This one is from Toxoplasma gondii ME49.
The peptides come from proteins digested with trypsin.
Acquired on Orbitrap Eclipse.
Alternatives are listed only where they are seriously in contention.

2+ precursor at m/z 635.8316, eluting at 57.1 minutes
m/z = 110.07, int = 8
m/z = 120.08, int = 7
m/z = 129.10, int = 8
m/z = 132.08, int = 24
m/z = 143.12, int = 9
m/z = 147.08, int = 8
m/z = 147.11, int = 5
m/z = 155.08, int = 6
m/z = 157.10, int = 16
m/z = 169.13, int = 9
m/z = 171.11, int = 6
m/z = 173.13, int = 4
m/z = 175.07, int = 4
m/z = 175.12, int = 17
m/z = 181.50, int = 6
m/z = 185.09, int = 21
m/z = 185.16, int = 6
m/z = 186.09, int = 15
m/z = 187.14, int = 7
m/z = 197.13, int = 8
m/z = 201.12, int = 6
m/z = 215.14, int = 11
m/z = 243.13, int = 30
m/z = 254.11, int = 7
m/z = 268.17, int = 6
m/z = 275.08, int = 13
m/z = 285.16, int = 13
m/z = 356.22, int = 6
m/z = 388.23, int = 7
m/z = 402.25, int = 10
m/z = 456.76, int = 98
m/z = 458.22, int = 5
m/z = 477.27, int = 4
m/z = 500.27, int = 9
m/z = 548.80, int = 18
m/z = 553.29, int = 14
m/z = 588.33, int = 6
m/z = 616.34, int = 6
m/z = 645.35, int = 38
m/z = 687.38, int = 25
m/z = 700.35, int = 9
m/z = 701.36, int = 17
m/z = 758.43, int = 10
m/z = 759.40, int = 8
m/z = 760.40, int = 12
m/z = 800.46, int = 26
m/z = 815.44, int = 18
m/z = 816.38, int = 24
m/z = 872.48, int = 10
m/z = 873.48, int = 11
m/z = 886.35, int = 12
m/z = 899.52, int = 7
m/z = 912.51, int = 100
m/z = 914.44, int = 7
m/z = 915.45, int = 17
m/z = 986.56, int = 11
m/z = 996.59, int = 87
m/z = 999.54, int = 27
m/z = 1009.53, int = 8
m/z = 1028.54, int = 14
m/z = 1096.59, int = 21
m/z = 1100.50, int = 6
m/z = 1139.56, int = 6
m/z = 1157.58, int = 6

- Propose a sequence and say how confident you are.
    SSPSPGLGWGAVR | very high

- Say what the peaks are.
  175.12 (y1 +R), 402.25 (y4 +GAV), 588.33 (y5 +W), 645.35 (y6 +G), 758.43 (y7 +L), 815.44 (y8 +G), 912.51 (y9 +P), 456.76 (y9++), 999.54 (y10 +S), 500.27 (y10++), 1096.59 (y11 +P), 548.80 (y11++), 175.07 (b2 +SS), 254.11 (b3-H2O), 147.08 (a2), 268.17 (internal-PGL)
Probably co-isolated: NC[+57.0215]PVLAIDNVR/2 at m/z 635.83, with 275.08 (b2), 388.23 (y3), 616.34 (y5), 687.38 (y6), 800.46 (y7), 996.59 (y9)